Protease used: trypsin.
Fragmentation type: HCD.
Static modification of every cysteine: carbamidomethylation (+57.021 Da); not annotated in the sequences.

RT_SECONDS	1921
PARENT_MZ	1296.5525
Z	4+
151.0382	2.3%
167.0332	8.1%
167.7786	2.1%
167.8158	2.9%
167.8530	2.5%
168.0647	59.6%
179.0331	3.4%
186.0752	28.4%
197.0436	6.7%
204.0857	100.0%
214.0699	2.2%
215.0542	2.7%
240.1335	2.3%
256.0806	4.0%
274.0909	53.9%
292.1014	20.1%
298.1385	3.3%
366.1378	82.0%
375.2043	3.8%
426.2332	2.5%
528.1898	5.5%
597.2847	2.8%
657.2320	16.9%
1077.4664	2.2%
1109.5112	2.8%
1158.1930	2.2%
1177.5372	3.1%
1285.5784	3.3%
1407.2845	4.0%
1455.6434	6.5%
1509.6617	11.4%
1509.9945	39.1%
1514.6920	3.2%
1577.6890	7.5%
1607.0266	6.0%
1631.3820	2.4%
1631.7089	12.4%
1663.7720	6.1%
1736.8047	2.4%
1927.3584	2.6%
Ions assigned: -
Best hit: not identified